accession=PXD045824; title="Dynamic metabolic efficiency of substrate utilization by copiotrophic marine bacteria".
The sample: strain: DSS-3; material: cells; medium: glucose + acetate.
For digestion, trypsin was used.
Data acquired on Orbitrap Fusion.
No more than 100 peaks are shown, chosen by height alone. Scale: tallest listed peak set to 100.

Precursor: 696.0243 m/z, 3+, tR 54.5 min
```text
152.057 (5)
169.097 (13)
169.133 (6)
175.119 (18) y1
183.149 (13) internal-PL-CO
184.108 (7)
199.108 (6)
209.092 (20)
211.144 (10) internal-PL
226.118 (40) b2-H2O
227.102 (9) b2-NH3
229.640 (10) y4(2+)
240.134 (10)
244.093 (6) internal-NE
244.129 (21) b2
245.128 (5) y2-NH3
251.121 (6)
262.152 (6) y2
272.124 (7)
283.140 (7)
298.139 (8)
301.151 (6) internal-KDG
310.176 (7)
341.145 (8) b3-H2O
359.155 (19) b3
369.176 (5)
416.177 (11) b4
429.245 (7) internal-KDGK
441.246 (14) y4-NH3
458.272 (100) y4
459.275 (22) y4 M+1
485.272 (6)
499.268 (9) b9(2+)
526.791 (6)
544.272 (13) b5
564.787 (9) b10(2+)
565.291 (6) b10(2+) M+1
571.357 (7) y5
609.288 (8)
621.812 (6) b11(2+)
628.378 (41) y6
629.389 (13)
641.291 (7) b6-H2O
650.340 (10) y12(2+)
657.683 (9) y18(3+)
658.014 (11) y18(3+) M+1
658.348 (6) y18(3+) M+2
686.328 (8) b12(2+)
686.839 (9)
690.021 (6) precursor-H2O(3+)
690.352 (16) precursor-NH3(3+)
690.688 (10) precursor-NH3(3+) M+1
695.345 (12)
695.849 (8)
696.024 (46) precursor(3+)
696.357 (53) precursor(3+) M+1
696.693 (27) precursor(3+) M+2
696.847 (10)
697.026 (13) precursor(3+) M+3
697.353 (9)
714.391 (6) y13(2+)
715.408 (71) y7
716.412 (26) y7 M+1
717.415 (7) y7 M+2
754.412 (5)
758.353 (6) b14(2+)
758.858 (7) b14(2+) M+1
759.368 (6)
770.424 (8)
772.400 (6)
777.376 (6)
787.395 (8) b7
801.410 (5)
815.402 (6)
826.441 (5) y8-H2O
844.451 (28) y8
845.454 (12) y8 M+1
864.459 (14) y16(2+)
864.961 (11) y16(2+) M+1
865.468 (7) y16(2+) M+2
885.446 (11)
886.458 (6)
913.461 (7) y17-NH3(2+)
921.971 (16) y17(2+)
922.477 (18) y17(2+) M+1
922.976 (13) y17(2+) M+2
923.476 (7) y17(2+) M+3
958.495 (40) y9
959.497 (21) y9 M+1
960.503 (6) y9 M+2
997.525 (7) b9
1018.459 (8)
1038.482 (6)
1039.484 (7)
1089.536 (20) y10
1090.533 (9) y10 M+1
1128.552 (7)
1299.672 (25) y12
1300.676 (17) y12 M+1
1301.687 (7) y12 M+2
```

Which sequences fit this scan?
DKDGKDKPLMNESGIPVSR
P(correct): 99%